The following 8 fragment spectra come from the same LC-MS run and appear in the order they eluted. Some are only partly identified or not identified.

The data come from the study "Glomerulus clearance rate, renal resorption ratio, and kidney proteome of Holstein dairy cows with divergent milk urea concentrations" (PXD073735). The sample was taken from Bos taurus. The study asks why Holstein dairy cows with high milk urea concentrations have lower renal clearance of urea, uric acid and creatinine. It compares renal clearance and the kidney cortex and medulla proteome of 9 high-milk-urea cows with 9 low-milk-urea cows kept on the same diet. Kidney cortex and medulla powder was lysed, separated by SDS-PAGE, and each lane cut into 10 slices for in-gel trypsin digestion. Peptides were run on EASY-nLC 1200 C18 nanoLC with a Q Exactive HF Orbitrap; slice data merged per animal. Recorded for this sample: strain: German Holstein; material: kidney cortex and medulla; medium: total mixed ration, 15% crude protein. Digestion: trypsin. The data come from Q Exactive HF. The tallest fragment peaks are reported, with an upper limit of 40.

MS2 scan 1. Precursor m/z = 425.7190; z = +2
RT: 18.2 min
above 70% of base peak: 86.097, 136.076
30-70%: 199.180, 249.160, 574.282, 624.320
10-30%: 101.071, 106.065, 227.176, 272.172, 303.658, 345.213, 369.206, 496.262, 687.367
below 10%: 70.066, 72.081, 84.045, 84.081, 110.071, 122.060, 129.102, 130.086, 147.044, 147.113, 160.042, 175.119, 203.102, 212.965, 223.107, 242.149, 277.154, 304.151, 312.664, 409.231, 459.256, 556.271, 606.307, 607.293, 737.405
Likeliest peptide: no reliable match

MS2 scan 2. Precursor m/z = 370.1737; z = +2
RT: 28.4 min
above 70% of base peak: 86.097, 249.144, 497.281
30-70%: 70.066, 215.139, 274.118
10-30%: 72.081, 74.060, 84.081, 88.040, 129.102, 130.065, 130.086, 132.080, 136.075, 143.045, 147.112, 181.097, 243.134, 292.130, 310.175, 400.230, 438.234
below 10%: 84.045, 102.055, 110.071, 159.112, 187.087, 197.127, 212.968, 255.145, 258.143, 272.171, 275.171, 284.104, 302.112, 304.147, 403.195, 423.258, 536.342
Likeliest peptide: unidentified

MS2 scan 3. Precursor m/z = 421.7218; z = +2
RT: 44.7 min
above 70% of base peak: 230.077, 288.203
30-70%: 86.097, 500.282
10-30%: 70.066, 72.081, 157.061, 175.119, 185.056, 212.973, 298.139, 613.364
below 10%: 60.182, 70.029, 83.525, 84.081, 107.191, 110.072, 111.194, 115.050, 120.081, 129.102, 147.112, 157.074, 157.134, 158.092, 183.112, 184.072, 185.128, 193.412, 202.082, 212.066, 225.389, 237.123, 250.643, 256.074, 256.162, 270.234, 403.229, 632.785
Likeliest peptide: not identified

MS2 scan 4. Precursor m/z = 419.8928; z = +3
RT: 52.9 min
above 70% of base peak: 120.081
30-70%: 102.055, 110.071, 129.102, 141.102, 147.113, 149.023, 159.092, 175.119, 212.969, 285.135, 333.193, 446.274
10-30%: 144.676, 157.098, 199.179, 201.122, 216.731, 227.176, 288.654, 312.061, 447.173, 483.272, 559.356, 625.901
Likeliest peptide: FHPSTEIIWK (strong)
Organism: Bos taurus
Matched peaks: 102.055 [imm. E], 110.071 [imm. H], 120.081 [imm. F], 129.102 [y1-H2O], 147.113 [y1], 159.092 [imm. W], 199.179 [internal II-CO], 227.176 [internal II], 285.135 [b2], 333.193 [y2], 446.274 [y3], 559.356 [y4]

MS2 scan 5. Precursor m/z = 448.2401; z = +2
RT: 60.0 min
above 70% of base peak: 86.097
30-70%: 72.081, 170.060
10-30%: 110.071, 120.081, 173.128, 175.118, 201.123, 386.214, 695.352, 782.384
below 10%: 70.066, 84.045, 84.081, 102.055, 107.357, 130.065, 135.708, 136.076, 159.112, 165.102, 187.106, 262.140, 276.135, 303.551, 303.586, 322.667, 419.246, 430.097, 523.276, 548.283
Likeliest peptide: ISFELMR (strong)
Matched peaks: 84.045 [imm. E-H2O], 86.097 [imm. L/I], 102.055 [imm. E], 120.081 [imm. F], 173.128 [a2], 175.118 [y1], 201.123 [b2], 419.246 [y3], 548.283 [y4], 695.352 [y5], 782.384 [y6]

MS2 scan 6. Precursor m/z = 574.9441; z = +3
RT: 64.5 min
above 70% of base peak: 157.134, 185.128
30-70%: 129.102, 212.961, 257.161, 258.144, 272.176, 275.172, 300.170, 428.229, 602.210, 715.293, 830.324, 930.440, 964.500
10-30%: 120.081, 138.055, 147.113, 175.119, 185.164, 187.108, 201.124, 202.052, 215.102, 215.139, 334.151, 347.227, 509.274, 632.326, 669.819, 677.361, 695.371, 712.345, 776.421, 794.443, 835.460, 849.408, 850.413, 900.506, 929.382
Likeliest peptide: none found

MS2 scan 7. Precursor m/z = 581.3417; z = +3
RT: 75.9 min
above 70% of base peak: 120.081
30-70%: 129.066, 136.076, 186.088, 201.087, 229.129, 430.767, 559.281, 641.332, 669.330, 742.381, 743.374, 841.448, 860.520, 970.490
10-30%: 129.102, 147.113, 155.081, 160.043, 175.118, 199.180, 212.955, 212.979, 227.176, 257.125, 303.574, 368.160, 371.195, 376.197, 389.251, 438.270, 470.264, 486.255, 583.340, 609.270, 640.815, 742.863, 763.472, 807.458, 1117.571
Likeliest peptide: IEQVIVAEPGAVLLYK (strong)
Organism: Bos taurus
Matched peaks: 129.102 [y1-H2O], 136.076 [imm. Y], 147.113 [y1], 371.195 [b3], 430.767 [y8²⁺], 438.270 [internal PGAVL], 470.264 [b4], 583.340 [b5], 763.472 [y7], 860.520 [y8]
Another precursor seems to contribute: GAGAFGYFEVTHDITR (3+), giving 129.066 [b2], 175.118 [y1], 186.088 [b3], 257.125 [b4], 389.251 [y3], 742.381 [y6], 841.448 [y7], 970.490 [y8], 1117.571 [y9]

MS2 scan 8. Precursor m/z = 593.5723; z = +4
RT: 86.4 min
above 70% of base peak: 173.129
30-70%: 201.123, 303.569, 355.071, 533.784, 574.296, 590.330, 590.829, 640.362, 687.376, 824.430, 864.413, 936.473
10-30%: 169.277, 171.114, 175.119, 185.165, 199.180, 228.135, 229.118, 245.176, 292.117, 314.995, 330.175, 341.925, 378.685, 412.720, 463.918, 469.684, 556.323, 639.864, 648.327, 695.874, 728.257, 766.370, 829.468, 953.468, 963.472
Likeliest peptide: no confident match